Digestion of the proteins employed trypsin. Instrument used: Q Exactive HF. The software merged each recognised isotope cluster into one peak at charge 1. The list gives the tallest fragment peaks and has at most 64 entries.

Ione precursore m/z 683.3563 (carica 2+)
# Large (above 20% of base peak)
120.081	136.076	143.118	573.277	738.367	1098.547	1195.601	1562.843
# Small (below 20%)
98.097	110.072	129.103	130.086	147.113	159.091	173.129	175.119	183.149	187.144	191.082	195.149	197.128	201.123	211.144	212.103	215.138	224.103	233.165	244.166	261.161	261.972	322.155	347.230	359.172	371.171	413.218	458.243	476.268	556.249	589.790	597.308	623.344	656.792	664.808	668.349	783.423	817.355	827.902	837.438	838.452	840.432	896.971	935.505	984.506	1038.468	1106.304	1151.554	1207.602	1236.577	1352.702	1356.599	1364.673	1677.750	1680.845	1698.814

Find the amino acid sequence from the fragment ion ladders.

The precursor at m/z 683.3563 with charge 2+ has a neutral mass of 1364.698 Da.

Reading the y ions from the C-terminus, with water plus a proton (19.018) as the start:
y1 147.113: +128.095 = K
y3 347.230: +200.117 = perhaps L/I + S, or T + V (order unknown)
y4 476.268: +129.038 = E
y5 623.344: +147.076 = F
y6 738.367: +115.023 = D
y7 837.438: +99.071 = V
y8 984.506: +147.068 = F
y9 1098.547: +114.041 = N
y10 1195.601: +97.054 = P
Whole peptide (MH+) minus the last y ion: 170.10 = L/I with the terminal +57.02

The steps fix (cam)-LPNFVDFE[200.117]K, where a mass stands for residues that they leave open. Each L may be isoleucine.

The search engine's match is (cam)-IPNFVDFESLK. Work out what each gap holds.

SL accounts for the 200.117 gap (calc. 200.116).
Calculated mass 1364.698 Da; observed 1364.698 Da.

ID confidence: 0.90
Marked peaks: {"147.113": "y1", "347.230": "y3", "476.268": "y4", "623.344": "y5", "738.367": "y6", "837.438": "y7", "984.506": "y8", "1098.547": "y9", "1195.601": "y10", "129.103": "y1-H2O", "130.086": "y1-NH3", "589.790": "y10-NH3++", "143.118": "a1", "173.129": "internal SL-CO", "201.123": "internal SL", "212.103": "internal PN", "359.172": "internal PNF", "458.243": "internal PNFV", "120.081": "imm F"}